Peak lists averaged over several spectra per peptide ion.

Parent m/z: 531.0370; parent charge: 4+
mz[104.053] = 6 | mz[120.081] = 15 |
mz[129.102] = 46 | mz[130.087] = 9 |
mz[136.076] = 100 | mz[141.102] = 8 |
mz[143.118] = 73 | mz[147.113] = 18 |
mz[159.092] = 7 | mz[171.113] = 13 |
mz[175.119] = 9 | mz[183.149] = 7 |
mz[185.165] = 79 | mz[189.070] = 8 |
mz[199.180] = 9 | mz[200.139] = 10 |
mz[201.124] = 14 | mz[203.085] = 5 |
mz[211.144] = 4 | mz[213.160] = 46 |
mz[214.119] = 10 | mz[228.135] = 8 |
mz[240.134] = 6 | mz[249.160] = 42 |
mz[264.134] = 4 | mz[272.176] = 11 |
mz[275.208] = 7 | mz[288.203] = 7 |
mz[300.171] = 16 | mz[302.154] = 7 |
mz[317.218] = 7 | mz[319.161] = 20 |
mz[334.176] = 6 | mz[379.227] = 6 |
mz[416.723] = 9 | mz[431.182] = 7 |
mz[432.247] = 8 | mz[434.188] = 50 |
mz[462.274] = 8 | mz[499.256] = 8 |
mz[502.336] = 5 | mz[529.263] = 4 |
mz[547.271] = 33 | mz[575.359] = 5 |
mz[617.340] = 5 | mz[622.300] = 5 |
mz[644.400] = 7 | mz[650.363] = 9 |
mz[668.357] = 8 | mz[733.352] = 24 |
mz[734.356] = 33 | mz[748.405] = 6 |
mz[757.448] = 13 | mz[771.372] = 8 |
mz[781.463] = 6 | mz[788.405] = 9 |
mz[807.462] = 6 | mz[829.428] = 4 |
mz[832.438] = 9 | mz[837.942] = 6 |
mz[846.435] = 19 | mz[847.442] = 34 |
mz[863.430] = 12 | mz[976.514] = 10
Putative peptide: GIYLVNLDEKIDMDNLKK [0.99]
PTMs: none
Bonds covered: 10 of 17
Organism: Escherichia coli
Residues the ladder does not order: G1-I2, N6-K10, M13-D14, N15-L16
Identified fragments:
mz[104.053] = 6 = M immonium | mz[120.081] = 15 = ? |
mz[129.102] = 46 = y1-18 | mz[130.087] = 9 = y1-17 |
mz[136.076] = 100 = Y immonium | mz[141.102] = 8 = ? |
mz[143.118] = 73 = a2 | mz[147.113] = 18 = y1 |
mz[159.092] = 7 = ? | mz[171.113] = 13 = b2 |
mz[175.119] = 9 = ? | mz[183.149] = 7 = ? |
mz[185.165] = 79 = ? | mz[189.070] = 8 = ? |
mz[199.180] = 9 = ? | mz[200.139] = 10 = ? |
mz[201.124] = 14 = ? | mz[203.085] = 5 = ? |
mz[211.144] = 4 = ? | mz[213.160] = 46 = ? |
mz[214.119] = 10 = ? | mz[228.135] = 8 = ? |
mz[240.134] = 6 = ? | mz[249.160] = 42 = ? |
mz[264.134] = 4 = ? | mz[272.176] = 11 = ? |
mz[275.208] = 7 = y2 | mz[288.203] = 7 = ? |
mz[300.171] = 16 = ? | mz[302.154] = 7 = ? |
mz[317.218] = 7 = ? | mz[319.161] = 20 = ? |
mz[334.176] = 6 = b3 | mz[379.227] = 6 = ? |
mz[416.723] = 9 = ? | mz[431.182] = 7 = ? |
mz[432.247] = 8 = ? | mz[434.188] = 50 = ? |
mz[462.274] = 8 = ? | mz[499.256] = 8 = ? |
mz[502.336] = 5 = y4 | mz[529.263] = 4 = ? |
mz[547.271] = 33 = ? | mz[575.359] = 5 = ? |
mz[617.340] = 5 = ? | mz[622.300] = 5 = ? |
mz[644.400] = 7 = ? | mz[650.363] = 9 = ? |
mz[668.357] = 8 = ? | mz[733.352] = 24 = ? |
mz[734.356] = 33 = ? | mz[748.405] = 6 = y6 |
mz[757.448] = 13 = ? | mz[771.372] = 8 = ? |
mz[781.463] = 6 = ? | mz[788.405] = 9 = y13(2+) |
mz[807.462] = 6 = ? | mz[829.428] = 4 = y14-17(2+) |
mz[832.438] = 9 = ? | mz[837.942] = 6 = y14(2+) |
mz[846.435] = 19 = ? | mz[847.442] = 34 = ? |
mz[863.430] = 12 = y7 | mz[976.514] = 10 = y8

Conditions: Material from Escherichia coli was analysed. Precursors were fragmented using HCD.